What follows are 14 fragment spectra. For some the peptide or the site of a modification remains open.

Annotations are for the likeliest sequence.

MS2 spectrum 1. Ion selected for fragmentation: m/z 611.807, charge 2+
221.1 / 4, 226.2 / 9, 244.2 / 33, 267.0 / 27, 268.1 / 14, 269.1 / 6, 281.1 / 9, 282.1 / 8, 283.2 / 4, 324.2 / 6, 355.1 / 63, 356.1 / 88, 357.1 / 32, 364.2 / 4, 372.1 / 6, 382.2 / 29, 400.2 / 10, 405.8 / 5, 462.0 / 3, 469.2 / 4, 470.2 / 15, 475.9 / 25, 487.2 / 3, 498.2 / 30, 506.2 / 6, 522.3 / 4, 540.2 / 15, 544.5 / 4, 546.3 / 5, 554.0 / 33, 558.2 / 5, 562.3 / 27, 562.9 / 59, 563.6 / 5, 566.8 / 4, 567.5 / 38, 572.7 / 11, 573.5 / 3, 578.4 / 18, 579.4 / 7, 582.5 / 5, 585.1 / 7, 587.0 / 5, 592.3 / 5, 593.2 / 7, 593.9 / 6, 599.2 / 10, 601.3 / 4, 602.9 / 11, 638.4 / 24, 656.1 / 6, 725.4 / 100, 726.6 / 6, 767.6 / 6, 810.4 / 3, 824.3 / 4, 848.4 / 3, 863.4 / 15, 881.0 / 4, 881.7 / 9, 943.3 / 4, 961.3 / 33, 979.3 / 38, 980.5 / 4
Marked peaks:
244.2 → y(2)
470.2 → y(4)
567.5 → y(5)
638.4 → y(6)
725.4 → y(7)
881.7 → y(9)
498.2 → b(5)
585.1 → b(6)
656.1 → b(7)
979.3 → b(10)
226.2 → y(2)-H2O
475.9 → y(10)-H2O²⁺
400.2 → b(5)-H3PO4
487.2 → b(6)-H3PO4
558.2 → b(7)-H3PO4
848.4 → b(9)-H2O
961.3 → b(10)-H2O
562.9 → prec-H3PO4²⁺
602.9 → prec-H2O²⁺
726.6 → y(7) iso1
Candidates, best first: {"S(+79.97)SSGVSAPLIPK": 0.40, "SSS(+79.97)GVSAPLIPK": 0.40, "SS(+79.97)SGVSAPLIPK": 0.20}
These differ only in where the modification sits.

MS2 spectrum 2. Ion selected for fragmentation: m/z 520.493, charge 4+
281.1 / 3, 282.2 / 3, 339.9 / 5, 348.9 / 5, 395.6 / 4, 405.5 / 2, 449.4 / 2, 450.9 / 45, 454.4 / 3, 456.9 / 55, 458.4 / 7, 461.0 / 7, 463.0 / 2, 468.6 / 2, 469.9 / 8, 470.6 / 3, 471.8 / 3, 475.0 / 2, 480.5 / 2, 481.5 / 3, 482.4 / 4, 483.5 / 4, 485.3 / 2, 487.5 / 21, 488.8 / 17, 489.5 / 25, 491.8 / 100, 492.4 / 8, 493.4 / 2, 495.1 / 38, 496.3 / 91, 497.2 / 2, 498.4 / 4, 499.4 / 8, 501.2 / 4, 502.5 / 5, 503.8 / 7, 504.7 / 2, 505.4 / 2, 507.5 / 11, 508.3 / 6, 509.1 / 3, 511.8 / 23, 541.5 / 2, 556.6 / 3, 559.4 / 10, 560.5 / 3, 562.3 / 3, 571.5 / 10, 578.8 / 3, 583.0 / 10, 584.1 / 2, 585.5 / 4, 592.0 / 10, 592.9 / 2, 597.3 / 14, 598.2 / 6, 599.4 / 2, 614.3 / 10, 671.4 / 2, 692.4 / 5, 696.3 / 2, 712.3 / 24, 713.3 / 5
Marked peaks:
458.4 → y(4)
559.4 → y(5)
592.0 → y(10)²⁺
456.9 → y(12)³⁺
495.1 → y(13)³⁺
482.4 → b(4)
597.3 → b(5)
712.3 → b(6)
571.5 → b(10)²⁺
583.0 → y(10)-H2O²⁺
499.4 → b(5)-H3PO4
614.3 → b(6)-H3PO4
671.4 → b(7)-H3PO4
578.8 → b(11)-H3PO4²⁺
496.3 → prec-H3PO4⁴⁺
560.5 → y(5) iso1
598.2 → b(5) iso1
713.3 → b(6) iso1
Candidates, best first: {"ARS(+79.97)SDDGKEDIEHTGILR": 0.60, "ARSS(+79.97)DDGKEDIEHTGILR": 0.35}
These differ only in where the modification sits.

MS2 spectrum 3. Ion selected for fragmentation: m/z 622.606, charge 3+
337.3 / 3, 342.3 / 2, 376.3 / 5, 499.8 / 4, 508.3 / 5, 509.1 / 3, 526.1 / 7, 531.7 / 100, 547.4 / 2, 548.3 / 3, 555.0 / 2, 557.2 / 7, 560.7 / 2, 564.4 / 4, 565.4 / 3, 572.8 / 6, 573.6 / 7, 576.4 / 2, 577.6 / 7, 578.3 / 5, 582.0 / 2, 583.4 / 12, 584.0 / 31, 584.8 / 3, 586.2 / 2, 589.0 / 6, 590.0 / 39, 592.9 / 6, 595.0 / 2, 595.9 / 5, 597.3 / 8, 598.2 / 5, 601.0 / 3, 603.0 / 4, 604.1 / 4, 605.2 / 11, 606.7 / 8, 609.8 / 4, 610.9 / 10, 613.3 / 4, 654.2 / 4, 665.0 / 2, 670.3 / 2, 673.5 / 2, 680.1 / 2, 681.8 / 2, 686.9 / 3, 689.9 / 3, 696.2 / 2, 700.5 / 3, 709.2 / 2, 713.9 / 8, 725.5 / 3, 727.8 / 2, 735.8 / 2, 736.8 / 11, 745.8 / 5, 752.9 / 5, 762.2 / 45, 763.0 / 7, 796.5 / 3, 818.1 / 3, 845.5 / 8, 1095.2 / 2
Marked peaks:
376.3 → y(4)
576.4 → y(6)
499.8 → y(10)²⁺
654.2 → b(6)
508.3 → y(11)-H3PO4²⁺
590.0 → prec-H3PO4³⁺
Candidates, best first: {"FTQGGYVDTGS(+79.97)PTVGSGR": 0.55, "FTQGGYVDT(+79.97)GSPTVGSGR": 0.30}
These differ only in where the modification sits.

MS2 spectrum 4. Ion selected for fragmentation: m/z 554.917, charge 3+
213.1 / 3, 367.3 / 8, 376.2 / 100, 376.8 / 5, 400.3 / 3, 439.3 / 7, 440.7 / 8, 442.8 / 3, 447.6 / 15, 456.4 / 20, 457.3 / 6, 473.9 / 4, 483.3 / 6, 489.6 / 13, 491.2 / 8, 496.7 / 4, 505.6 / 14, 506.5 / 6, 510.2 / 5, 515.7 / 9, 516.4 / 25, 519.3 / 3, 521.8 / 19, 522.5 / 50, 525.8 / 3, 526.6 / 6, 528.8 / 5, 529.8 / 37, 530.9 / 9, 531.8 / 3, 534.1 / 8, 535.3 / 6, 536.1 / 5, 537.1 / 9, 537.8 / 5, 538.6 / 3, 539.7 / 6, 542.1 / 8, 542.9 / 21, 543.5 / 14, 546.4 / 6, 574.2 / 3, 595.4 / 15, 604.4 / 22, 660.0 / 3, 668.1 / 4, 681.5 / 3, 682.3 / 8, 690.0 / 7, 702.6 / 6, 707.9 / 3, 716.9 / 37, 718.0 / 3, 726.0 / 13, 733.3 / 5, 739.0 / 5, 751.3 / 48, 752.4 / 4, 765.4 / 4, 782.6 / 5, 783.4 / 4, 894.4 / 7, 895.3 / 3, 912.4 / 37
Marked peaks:
400.3 → y(3)
751.3 → y(6)
376.2 → y(6)²⁺
440.7 → y(7)²⁺
491.2 → y(8)²⁺
604.4 → y(10)²⁺
726.0 → y(12)²⁺
213.1 → b(2)
682.3 → b(6)
912.4 → b(8)
505.6 → b(9)²⁺
733.3 → y(6)-H2O
595.4 → y(10)-H2O²⁺
716.9 → y(12)-H2O²⁺
447.6 → b(8)-H2O²⁺
456.4 → b(4) or b(8)²⁺
522.5 → prec-H3PO4³⁺
752.4 → y(6) iso1
Candidates, best first: {"LVNEPETEPSS(+79.97)PQR": 0.65, "LVNEPETEPS(+79.97)SPQR": 0.30}
These differ only in where the modification sits.

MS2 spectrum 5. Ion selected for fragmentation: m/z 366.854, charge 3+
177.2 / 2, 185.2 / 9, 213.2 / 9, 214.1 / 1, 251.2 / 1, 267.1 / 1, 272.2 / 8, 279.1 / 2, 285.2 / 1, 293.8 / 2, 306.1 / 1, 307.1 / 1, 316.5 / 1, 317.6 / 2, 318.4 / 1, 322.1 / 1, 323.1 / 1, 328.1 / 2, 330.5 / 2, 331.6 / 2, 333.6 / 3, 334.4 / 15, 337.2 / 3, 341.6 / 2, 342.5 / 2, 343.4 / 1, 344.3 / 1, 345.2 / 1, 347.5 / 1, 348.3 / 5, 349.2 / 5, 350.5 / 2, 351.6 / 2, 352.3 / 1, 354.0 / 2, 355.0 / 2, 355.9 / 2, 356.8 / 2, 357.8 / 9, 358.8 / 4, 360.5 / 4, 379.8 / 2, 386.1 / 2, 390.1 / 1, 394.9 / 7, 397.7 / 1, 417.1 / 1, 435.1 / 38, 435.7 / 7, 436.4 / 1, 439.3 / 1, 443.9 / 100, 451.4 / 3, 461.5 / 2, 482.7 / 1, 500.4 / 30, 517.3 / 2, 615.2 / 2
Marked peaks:
272.2 → y(2)
379.8 → y(5)²⁺
443.9 → y(6)²⁺
500.4 → y(7)²⁺
213.2 → b(2)
394.9 → y(6)-H3PO4²⁺
451.4 → y(7)-H3PO4²⁺
185.2 → a(2)
435.1 → y(6)-H2O²⁺ or y(6)-NH3²⁺
334.4 → prec-H3PO4³⁺
Candidates, best first: {"VLQRYS(+79.97)PR": 0.90}
Modified residues: phosphorylation on S6

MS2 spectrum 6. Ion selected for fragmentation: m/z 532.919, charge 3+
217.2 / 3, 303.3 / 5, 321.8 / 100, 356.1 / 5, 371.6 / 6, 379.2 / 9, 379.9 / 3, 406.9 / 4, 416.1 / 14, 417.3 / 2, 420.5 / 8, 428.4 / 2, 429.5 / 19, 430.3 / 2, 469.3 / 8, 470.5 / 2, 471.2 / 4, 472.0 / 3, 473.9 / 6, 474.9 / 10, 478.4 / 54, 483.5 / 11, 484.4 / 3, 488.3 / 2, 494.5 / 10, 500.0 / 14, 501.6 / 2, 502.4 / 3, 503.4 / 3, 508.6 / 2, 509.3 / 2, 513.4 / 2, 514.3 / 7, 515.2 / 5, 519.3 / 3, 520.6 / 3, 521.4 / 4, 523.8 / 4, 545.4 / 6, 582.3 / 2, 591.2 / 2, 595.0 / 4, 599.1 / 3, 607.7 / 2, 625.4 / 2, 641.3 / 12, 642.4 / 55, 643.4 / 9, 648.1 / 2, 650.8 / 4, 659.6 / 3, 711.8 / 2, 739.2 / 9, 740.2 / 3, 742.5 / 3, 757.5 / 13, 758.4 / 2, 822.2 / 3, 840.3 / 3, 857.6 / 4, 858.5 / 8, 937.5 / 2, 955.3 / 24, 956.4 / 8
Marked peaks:
303.3 → y(2)
416.1 → y(3)
545.4 → y(4)
642.4 → y(5)
757.5 → y(6)
379.2 → y(6)²⁺
858.5 → y(7)
739.2 → b(6)
840.3 → b(7)
955.3 → b(8)
478.4 → b(8)²⁺
471.2 → b(4)-H3PO4
641.3 → b(6)-H3PO4
742.5 → b(7)-H3PO4
429.5 → b(8)-H3PO4²⁺ or y(7)²⁺
417.3 → y(3) iso1
643.4 → y(5) iso1
740.2 → b(6) iso1
758.4 → y(6) iso1
956.4 → b(8) iso1
Candidates, best first: {"S(+79.97)KSWGITDPELQR": 0.60, "SKS(+79.97)WGITDPELQR": 0.35}
These differ only in where the modification sits.

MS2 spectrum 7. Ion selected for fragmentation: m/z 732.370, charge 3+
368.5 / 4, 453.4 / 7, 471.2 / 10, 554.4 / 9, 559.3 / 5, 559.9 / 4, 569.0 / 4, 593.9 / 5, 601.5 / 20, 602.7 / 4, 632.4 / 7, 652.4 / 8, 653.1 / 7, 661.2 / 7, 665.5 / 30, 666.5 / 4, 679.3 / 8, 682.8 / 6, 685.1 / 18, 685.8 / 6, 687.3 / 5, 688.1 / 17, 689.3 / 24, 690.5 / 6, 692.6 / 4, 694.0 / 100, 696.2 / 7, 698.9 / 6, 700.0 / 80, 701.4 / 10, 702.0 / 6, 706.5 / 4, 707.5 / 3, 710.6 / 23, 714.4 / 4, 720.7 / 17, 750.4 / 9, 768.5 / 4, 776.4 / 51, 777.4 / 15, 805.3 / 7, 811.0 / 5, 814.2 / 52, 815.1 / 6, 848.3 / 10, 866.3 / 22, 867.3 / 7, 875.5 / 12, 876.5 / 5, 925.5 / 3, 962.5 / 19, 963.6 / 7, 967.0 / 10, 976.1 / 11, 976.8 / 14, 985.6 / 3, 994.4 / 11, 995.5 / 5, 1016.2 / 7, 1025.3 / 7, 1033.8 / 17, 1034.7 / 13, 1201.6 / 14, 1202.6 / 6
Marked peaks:
632.4 → y(6)
689.3 → y(7)
776.4 → y(8)
875.5 → y(9)
962.5 → y(10)
1201.6 → y(13)
601.5 → y(13)²⁺
665.5 → y(14)²⁺
814.2 → y(17)²⁺
976.8 → y(20)²⁺
866.3 → b(8)
994.4 → b(9)
710.6 → b(14)²⁺
811.0 → b(17)²⁺
471.2 → b(5)-H3PO4
768.5 → b(8)-H3PO4
848.3 → b(8)-H2O
701.4 → b(14)-H2O²⁺
700.0 → prec-H3PO4³⁺
690.5 → y(7) iso1
777.4 → y(8) iso1
867.3 → b(8) iso1
876.5 → y(9) iso1
963.6 → y(10) iso1
995.5 → b(9) iso1
1202.6 → y(13) iso1
Candidates, best first: {"KDGTS(+79.97)PTVKPAASVSGGVETVK": 0.85, "KDGT(+79.97)SPTVKPAASVSGGVETVK": 0.15}
These differ only in where the modification sits.
Modified residues: phosphorylation on S5
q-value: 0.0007

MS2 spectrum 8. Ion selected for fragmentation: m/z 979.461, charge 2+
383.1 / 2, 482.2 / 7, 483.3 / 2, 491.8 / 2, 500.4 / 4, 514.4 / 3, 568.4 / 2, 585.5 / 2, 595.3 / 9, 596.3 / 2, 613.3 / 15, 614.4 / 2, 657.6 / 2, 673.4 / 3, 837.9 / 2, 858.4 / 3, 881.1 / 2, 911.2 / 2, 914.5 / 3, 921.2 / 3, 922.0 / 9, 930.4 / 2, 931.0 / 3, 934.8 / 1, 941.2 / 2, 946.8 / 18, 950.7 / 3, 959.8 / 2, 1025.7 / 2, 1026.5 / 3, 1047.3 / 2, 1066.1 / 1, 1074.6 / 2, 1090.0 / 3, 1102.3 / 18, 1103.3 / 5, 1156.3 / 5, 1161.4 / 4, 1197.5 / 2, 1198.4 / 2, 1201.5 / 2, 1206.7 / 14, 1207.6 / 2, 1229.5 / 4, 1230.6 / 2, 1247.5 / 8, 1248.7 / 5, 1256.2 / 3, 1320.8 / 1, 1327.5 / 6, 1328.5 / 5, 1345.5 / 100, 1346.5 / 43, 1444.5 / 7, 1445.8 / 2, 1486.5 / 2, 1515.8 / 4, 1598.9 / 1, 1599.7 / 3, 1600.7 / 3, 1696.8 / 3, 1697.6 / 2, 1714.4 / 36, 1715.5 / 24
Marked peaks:
911.2 → y(8)
1161.4 → y(10)
1345.5 → y(12)
673.4 → y(12)²⁺
1444.5 → y(13)
1515.8 → y(14)
858.4 → y(16)²⁺
514.4 → b(5)
613.3 → b(6)
1486.5 → b(14)
1599.7 → b(15)
1714.4 → b(16)
1247.5 → y(12)-H3PO4
1327.5 → y(12)-H2O
595.3 → b(6)-H2O
1696.8 → b(16)-H2O
585.5 → a(6)
596.3 → b(6)-H2O iso1
614.4 → b(6) iso1
1346.5 → y(12) iso1
1600.7 → b(15) iso1
1715.5 → b(16) iso1
Candidates, best first: {"LELSAVPSSYS(+79.97)SGQLDPK": 0.70, "LELSAVPSSYSS(+79.97)GQLDPK": 0.20, "LELSAVPSSY(+79.97)SSGQLDPK": 0.05}
These differ only in where the modification sits.

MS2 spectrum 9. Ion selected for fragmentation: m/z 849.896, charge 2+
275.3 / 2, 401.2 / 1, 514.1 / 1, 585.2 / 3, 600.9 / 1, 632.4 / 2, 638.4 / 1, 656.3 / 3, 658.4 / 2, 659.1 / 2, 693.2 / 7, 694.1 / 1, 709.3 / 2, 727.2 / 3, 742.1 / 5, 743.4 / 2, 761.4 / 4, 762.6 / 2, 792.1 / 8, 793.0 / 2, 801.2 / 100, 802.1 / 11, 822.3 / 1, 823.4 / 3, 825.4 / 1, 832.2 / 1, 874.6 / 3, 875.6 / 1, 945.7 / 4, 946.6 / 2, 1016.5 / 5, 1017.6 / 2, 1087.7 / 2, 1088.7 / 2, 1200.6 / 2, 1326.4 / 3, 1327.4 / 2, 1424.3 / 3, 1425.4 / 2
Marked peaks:
275.3 → y(2)
632.4 → y(5)
761.4 → y(6)
874.6 → y(7)
945.7 → y(8)
1016.5 → y(9)
1200.6 → y(11)
742.1 → y(13)²⁺
825.4 → b(8)
693.2 → y(13)-H3PO4²⁺
401.2 → b(4)-H3PO4
585.2 → b(6)-H3PO4
656.3 → b(7)-H3PO4
727.2 → b(8)-H3PO4
801.2 → prec-H3PO4²⁺
875.6 → y(7) iso1
946.6 → y(8) iso1
1017.6 → y(9) iso1
Candidates, best first: {"SES(+79.97)DLAAAIEELDKK": 0.90, "S(+79.97)ESDLAAAIEELDKK": 0.05}
These differ only in where the modification sits.
Modified residues: phosphorylation on S3

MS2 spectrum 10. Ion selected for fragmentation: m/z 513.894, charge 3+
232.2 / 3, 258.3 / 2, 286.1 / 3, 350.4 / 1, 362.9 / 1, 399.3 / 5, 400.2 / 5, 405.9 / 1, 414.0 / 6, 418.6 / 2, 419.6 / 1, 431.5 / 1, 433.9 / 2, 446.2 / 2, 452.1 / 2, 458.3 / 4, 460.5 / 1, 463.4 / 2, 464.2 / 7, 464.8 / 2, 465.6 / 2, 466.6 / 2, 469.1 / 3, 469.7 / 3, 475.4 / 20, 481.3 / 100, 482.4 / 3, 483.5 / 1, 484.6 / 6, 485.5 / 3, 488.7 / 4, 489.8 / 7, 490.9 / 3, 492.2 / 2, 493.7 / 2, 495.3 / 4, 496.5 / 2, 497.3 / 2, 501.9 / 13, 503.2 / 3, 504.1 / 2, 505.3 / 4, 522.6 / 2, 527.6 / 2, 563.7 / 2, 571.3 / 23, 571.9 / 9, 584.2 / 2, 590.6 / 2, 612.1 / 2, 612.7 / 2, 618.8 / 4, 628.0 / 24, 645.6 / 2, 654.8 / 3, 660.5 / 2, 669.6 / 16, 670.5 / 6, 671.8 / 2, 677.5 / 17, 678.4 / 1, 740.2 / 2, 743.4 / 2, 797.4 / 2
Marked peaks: no ion series assigned
Candidates, best first: unknown

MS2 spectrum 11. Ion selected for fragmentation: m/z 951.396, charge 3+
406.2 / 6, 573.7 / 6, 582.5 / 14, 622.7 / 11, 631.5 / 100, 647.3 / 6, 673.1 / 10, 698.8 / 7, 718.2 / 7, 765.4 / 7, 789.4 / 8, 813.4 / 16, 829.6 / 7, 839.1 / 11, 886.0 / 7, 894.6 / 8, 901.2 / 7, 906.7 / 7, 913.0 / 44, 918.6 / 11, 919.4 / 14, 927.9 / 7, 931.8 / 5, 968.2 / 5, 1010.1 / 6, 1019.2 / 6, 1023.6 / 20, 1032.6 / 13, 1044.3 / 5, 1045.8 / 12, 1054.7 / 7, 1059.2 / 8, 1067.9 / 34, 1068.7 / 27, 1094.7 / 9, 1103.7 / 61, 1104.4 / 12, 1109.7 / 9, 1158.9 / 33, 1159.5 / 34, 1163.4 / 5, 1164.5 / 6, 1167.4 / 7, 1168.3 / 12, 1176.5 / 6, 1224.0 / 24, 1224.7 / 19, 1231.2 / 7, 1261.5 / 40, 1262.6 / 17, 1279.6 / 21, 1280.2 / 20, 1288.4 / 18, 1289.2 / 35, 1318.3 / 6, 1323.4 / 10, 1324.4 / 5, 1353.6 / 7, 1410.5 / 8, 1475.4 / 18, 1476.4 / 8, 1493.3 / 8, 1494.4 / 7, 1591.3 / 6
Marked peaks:
813.4 → y(7)
1164.5 → y(10)
1261.5 → y(11)
631.5 → y(11)²⁺
765.4 → y(13)²⁺
839.1 → y(14)²⁺
968.2 → y(16)²⁺
1032.6 → y(17)²⁺
1067.9 → y(18)²⁺
1103.7 → y(19)²⁺
1167.4 → y(20)²⁺
1224.0 → y(21)²⁺
1288.4 → y(22)²⁺
406.2 → b(3)
647.3 → b(5)
718.2 → b(6)
789.4 → b(7)
918.6 → b(8)
1176.5 → b(10)
1323.4 → b(11)
1410.5 → b(12)
1318.3 → b(22)²⁺
1163.4 → y(11)-H3PO4
673.1 → y(12)-H3PO4²⁺
1054.7 → y(19)-H3PO4²⁺
1279.6 → y(22)-H2O²⁺
1159.5 → b(10)-NH3
927.9 → b(16)-H2O²⁺
1109.7 → b(19)-H2O²⁺
1262.6 → y(11) iso1
1324.4 → b(11) iso1
Candidates, best first: {"FEELQAAEEEFST(+79.97)PPSS(+79.97)PVFHDAK": 0.40, "FEELQAAEEEFS(+79.97)TPPSS(+79.97)PVFHDAK": 0.25, "FEELQAAEEEFSTPPS(+79.97)S(+79.97)PVFHDAK": 0.15, "FEELQAAEEEFST(+79.97)PPS(+79.97)SPVFHDAK": 0.10}
These differ only in where the modification sits.

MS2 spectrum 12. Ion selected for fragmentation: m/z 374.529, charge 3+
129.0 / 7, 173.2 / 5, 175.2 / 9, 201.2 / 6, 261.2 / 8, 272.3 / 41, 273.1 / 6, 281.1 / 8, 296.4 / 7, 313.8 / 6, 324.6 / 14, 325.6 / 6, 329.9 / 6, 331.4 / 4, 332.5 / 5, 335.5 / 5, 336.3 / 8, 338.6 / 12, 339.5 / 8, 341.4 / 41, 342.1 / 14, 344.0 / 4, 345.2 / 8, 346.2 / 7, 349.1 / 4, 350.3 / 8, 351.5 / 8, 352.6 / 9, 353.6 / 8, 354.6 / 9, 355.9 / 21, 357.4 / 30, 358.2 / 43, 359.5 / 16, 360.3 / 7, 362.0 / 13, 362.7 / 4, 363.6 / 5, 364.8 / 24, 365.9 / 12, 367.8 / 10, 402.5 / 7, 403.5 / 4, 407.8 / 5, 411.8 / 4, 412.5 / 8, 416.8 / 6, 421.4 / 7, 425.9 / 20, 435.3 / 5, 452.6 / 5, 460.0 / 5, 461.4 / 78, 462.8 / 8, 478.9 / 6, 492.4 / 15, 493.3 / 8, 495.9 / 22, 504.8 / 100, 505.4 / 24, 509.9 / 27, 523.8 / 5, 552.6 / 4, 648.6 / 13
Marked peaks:
175.2 → y(1)
359.5 → y(3)
461.4 → y(8)²⁺
504.8 → y(9)²⁺
201.2 → b(2)
173.2 → a(2)
272.3 → y(2) or b(3)
425.9 → y(7)²⁺ or b(8)²⁺
342.1 → prec-H3PO4³⁺
Candidates, best first: {"ISAPS(+79.97)VKSPR": 0.50, "ISAPSVKS(+79.97)PR": 0.40}
These differ only in where the modification sits.

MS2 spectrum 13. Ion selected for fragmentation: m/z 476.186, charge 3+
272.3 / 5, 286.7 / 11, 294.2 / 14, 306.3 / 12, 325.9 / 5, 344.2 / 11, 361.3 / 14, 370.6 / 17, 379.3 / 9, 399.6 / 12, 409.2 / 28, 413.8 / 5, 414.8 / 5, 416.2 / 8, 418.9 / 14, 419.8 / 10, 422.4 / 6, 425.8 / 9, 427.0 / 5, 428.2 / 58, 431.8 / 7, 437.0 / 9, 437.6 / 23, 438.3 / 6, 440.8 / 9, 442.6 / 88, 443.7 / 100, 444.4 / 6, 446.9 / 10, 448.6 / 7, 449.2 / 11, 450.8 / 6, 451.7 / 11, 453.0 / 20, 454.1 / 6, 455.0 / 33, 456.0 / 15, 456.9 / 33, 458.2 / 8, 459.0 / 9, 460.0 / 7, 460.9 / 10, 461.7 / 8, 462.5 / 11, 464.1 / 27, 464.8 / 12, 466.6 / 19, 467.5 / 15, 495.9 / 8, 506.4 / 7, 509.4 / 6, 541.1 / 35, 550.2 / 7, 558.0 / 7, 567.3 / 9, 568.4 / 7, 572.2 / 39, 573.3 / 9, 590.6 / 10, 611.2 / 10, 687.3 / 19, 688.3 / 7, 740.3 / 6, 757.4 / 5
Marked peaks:
294.2 → y(2)
409.2 → y(3)
572.2 → y(4)
687.3 → y(5)
344.2 → y(5)²⁺
466.6 → y(7)²⁺
611.2 → b(5)
306.3 → b(5)²⁺
740.3 → b(6)
370.6 → b(6)²⁺
428.2 → b(7)²⁺
567.3 → b(9)²⁺
757.4 → b(7)-H3PO4
379.3 → b(7)-H3PO4²⁺
460.9 → b(8)-H3PO4²⁺
443.7 → prec-H3PO4³⁺
573.3 → y(4) iso1
688.3 → y(5) iso1
Candidates, best first: {"S(+79.97)KSLDEDYDM(+15.99)K": 0.65, "SKS(+79.97)LDEDYDM(+15.99)K": 0.35}
These differ only in where the modification sits.

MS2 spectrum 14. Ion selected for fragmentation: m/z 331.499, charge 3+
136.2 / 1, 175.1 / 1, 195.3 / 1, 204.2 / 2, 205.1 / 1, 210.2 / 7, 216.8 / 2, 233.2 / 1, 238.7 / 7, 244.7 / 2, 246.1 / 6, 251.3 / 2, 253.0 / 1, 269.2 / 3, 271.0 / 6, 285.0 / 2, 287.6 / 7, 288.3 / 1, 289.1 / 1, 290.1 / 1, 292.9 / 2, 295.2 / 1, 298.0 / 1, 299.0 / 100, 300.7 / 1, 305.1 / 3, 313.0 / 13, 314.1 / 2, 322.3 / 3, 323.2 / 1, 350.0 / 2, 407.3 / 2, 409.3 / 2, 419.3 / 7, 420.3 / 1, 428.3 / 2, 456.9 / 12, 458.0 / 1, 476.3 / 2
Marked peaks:
322.3 → y(2)
419.3 → y(3)
210.2 → y(3)²⁺
204.2 → b(3)²⁺
313.0 → y(5)-H3PO4²⁺
238.7 → b(4)-H3PO4²⁺
299.0 → prec-H3PO4³⁺
420.3 → y(3) iso1
Candidates, best first: {"RIHS(+79.97)PFR": 0.95}
Modified residues: phosphorylation on S4
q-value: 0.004

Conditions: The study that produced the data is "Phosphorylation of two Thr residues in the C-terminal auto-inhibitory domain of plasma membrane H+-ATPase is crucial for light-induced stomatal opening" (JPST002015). In terms of species, the sample is from Arabidopsis thaliana. Peptides were produced with trypsin as the protease. Source instrument: LTQ Orbitrap. Expect fragment mass errors of up to 0.5 m/z.